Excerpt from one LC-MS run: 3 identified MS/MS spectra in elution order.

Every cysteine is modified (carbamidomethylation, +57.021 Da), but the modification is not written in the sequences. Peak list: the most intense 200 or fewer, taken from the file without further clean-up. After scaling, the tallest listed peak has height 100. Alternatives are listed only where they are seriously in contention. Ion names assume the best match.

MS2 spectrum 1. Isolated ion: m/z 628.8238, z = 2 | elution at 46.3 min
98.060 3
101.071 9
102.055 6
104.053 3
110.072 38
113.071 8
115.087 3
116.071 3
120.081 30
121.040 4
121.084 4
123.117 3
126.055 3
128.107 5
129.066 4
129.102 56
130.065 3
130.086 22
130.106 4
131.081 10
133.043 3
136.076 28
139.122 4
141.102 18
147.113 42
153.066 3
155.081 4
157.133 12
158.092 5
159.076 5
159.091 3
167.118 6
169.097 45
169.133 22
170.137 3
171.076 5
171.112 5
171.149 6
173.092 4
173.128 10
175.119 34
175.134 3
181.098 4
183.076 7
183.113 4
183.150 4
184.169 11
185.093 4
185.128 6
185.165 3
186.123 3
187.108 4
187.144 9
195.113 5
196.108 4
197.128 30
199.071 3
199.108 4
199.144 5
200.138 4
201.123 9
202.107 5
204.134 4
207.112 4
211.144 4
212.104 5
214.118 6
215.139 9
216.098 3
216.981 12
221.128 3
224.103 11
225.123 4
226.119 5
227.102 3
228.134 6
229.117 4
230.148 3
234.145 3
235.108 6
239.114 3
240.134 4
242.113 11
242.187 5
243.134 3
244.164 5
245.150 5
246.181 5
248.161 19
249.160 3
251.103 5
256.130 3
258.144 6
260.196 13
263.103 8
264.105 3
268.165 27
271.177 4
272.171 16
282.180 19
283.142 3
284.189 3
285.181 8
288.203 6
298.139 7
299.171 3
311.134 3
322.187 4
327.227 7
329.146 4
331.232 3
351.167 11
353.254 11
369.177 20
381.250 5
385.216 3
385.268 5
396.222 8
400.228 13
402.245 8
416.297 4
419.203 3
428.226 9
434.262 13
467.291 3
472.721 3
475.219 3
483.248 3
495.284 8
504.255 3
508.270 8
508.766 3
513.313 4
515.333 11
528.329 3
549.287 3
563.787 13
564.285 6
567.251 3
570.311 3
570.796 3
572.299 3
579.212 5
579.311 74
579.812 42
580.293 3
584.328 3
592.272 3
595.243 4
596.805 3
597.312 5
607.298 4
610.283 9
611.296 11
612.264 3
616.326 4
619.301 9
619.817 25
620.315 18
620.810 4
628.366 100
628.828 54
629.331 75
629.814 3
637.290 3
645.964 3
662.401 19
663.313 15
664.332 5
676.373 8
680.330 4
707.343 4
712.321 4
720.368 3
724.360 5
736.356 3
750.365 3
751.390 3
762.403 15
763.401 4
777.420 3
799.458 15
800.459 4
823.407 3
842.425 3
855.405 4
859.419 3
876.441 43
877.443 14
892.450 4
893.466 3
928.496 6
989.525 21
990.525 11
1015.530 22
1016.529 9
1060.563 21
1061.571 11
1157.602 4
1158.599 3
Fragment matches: 101.071: immonium Q, 102.055: immonium E, 110.072: immonium H, 120.081: immonium F, 121.084: immonium F 13C, 158.092: y1-NH3, 175.119: y1, 214.118: a2, 224.103: b2-H2O, 242.113: b2, 271.177: y2-NH3, 288.203: y2, 311.134: b3-H2O, 329.146: b3, 385.216: y3-NH3, 400.228: y6++, 402.245: y3, 419.203: b7-H2O++, 508.270: y8++, 515.333: y4, 563.787: y9-NH3++, 564.285: y9-NH3++ 13C, 567.251: a5, 572.299: y9++, 595.243: b5, 619.817: prec-H2O++, 620.315: prec-H2O++ 13C, 662.401: y5, 799.458: y6, 800.459: y6 13C, 855.405: b7, 928.496: y7, 1015.530: y8, 1016.529: y8 13C
Proposed peptide: [Acetyl]-AQSEHFINLR, 0.85; else other, 0.15
Elemental formula: C55H85N17O17
Order taken from the database: none

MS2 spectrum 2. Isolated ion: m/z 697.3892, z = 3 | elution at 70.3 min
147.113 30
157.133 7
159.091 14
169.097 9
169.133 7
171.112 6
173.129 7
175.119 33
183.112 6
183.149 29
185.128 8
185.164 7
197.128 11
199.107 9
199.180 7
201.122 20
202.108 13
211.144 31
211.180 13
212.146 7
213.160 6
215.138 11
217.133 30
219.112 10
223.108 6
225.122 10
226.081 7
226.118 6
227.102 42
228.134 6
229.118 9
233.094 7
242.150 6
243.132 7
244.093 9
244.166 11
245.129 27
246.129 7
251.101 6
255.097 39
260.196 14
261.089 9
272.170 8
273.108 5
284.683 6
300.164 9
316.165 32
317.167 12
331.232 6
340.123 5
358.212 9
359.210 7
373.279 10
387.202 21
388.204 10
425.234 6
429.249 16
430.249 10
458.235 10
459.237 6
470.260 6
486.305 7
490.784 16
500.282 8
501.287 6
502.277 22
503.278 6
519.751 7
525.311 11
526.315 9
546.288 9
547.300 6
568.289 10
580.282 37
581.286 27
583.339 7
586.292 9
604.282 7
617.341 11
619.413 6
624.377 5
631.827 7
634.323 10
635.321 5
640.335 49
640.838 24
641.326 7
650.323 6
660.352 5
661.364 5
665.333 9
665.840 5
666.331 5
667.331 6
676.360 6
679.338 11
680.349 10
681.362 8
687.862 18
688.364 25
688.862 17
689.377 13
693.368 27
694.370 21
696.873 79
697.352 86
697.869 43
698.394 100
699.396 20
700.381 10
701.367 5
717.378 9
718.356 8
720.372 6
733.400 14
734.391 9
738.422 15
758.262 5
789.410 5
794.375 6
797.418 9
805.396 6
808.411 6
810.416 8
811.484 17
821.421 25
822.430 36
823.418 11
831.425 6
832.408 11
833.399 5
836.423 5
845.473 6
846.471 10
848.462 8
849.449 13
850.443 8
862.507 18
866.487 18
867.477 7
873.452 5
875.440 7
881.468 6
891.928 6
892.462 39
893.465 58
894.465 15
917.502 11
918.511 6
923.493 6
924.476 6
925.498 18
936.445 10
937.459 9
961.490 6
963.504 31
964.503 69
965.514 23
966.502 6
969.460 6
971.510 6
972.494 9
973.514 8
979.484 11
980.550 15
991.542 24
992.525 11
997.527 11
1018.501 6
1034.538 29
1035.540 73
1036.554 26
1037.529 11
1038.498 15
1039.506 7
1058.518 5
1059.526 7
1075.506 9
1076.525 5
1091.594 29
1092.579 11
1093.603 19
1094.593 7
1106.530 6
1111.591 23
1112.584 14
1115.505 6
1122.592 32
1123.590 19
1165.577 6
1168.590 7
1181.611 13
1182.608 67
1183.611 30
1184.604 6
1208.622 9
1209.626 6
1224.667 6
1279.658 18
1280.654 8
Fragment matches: 147.113: y1, 201.122: y2-NH3, 202.108: b3++, 228.134: internal-GGI, 243.132: b4-NH3++, 244.093: internal-ADG, 300.164: b5++, 331.232: y3, 425.234: y8-NH3++, 502.277: b4, 503.278: b4 13C, 525.311: y5, 547.300: y11++, 624.377: y6, 631.827: y13-NH3++, 640.335: y13++, 640.838: y13++ 13C, 681.362: b6-NH3, 687.862: y14-H2O++, 688.364: y14-NH3++, 688.862: y14-NH3++ 13C, 738.422: y7, 811.484: b7, 849.449: y8-NH3, 866.487: y8, 963.504: b19-H2O++, 997.527: b9, 1037.529: b10-NH3, 1093.603: y11, 1111.591: b11, 1208.622: y12, 1209.626: y12 13C, 1224.667: b12, 1279.658: y13, 1280.654: y13 13C
Proposed peptide: [Acetyl]-RFGVPVIADGGIQNVGHIAK, 0.85; else other, 0.15
Elemental formula: C94H152N28O26
Order taken from the database: R1-G3, V6-I7, G16-H17, I18-A19

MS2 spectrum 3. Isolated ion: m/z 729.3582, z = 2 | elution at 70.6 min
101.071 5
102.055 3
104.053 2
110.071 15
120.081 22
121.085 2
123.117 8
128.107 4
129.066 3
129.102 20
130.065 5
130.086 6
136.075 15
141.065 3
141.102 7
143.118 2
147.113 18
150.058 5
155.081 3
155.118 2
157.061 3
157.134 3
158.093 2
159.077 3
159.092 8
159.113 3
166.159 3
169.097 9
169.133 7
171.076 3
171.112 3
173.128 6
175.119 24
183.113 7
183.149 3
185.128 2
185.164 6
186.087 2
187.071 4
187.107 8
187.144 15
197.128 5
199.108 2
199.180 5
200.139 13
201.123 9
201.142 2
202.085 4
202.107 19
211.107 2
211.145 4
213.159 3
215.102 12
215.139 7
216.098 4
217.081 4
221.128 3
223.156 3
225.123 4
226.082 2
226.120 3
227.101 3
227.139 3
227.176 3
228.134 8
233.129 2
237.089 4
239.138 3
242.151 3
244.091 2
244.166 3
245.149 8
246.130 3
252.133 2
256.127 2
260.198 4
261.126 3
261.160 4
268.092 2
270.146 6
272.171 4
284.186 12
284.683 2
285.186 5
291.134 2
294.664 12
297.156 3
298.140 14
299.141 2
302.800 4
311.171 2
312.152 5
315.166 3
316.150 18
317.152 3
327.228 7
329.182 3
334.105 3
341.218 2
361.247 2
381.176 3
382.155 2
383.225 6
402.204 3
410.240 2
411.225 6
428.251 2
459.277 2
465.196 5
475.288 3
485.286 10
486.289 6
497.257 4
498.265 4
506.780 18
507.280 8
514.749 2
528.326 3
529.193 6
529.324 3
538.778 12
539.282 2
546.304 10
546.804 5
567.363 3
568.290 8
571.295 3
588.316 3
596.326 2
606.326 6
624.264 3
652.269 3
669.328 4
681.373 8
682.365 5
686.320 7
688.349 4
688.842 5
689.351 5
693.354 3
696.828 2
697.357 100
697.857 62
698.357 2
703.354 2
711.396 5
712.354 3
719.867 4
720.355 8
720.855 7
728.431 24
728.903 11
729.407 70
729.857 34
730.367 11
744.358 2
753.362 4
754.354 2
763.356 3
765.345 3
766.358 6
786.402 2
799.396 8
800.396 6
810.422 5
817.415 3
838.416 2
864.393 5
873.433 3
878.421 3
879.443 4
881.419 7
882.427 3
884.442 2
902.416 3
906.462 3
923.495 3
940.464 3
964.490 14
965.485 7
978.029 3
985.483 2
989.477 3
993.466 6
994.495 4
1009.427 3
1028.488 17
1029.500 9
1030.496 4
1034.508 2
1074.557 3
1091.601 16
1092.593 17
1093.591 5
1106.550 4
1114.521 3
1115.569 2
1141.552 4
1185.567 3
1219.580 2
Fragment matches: 101.071: immonium Q, 104.053: immonium M, 120.081: immonium F, 121.085: immonium F 13C, 129.102: y1-H2O, 130.086: y1-NH3, 147.113: y1, 187.107: a2, 215.102: b2, 260.198: y2, 298.140: b3-H2O, 299.141: b3-H2O 13C, 316.150: b3, 317.152: b3 13C, 361.247: y3, 411.225: b4-H2O, 475.288: y4, 514.749: y8++, 571.295: y9++, 588.316: y5-H2O, 606.326: y5, 720.355: prec-NH3++, 720.855: prec-NH3++ 13C, 753.362: y6, 864.393: y7-NH3, 881.419: y7, 882.427: y7 13C, 964.490: y8-CH4SO, 965.485: y8-CH4SO 13C, 1028.488: y8, 1029.500: y8 13C, 1030.496: y8 13C2
Proposed peptide: VDTIFQM[Oxidation]MNTLK selected as M+1, 0.85; else other, 0.15
Elemental formula: C63H105N15O20S2
Order taken from the database: V1-D2

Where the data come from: The analysed material came from Mus musculus. The enzyme used for digestion was trypsin. Acquired with HCD fragmentation.